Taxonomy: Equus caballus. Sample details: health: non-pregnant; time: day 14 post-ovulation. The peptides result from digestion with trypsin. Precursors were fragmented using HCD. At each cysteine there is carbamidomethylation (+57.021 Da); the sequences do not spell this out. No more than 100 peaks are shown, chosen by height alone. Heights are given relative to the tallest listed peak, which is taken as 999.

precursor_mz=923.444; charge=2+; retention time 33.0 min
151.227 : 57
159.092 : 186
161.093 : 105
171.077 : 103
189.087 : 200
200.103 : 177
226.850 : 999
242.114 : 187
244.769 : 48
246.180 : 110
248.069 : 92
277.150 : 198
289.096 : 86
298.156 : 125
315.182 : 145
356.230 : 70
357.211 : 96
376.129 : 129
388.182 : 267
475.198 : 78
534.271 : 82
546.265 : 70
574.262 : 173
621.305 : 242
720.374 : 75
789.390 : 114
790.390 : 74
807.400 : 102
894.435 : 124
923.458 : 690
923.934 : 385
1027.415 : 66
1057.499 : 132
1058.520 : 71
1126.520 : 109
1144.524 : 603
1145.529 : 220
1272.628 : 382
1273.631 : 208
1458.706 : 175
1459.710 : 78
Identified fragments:
246.180  y2
534.271  y4
621.305  y5
720.374  y6
807.400  y7
894.435  y8
1057.499  y9
1144.524  y10
1272.628  y11
1458.706  y12
189.087  b2
388.182  b4
574.262  b5
789.390  b7
1126.520  b10
356.230  y3-H2O
357.211  y3-NH3
171.077  b2-H2O
242.114  b3-H2O
161.093  a2
546.265  a5
200.103  int. AQ
248.069  int. SC
289.096  int. CQ
315.182  int. WK
376.129  int. SCQ
475.198  int. VSCQ
159.092  immonium W
790.390  b7+i
1145.529  y10+i
1273.631  y11+i
1459.710  y12+i
Possible identities:
* TSAQWKSYSSVSCQVK	99%
Modifications: only the fixed ones | Share of listed intensity explained: 65% | Backbone bonds with an ion: 11 of 15 | Stretches of unproven order: T1-S2, A3-Q4, C13-Q14, V15-K16